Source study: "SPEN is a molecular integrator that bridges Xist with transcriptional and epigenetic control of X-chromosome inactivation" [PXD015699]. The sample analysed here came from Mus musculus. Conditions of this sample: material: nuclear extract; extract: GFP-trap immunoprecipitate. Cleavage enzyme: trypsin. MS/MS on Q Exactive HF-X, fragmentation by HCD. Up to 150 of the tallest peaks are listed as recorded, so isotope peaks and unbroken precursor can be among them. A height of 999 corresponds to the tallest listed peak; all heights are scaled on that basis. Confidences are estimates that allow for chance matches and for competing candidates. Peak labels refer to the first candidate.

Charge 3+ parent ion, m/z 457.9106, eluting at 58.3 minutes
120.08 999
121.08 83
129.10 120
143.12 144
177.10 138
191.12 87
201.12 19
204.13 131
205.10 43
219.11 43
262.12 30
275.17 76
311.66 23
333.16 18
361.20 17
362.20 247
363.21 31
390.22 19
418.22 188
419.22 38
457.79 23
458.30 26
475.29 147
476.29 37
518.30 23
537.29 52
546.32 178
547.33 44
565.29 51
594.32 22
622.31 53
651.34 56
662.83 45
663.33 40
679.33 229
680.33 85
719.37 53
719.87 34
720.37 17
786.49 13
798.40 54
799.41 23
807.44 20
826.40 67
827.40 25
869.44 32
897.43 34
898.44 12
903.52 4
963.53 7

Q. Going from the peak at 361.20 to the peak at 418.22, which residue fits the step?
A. gap=57.02; residue=glycine (G); residue mass=57.02

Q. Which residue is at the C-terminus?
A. Lysine (K)

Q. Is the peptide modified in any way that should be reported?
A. No modification to report.

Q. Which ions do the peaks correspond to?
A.
  120.08 F immonium
  121.08 F immonium isotope
  129.10 y1-H2O
  177.10 int. GF-CO
  191.12 int. FA-CO
  201.12 int. IS
  204.13 y2
  205.10 int. GF
  219.11 int. FA
  262.12 int. GFG
  275.17 y3
  311.66 b6(2+)
  333.16 int. GGFA
  361.20 b3
  362.20 y4
  363.21 y4 isotope
  390.22 a4
  418.22 b4
  419.22 b4 isotope
  475.29 y5
  476.29 y5 isotope
  537.29 a5
  546.32 y6
  547.33 y6 isotope
  565.29 b5
  594.32 a6
  622.31 b6
  651.34 a7
  679.33 b7
  680.33 b7 isotope
  798.40 a8
  799.41 a8 isotope
  807.44 y9
  826.40 b8
  827.40 b8 isotope
  869.44 a9
  897.43 b9
  898.44 b9 isotope

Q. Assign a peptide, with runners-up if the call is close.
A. RGFGFGGFAISAGK
ID confidence: almost certain

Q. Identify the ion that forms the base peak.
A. m/z 120.08 represents F immonium, namely the immonium ion of phenylalanine.

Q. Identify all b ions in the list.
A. b3, b4, b5, b6, b7, b8 and b9.

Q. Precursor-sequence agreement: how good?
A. The m/z calculates to 457.9104, so the error is +0.3 ppm.

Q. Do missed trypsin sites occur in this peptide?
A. Cleavage did not occur after R1; the total is 1.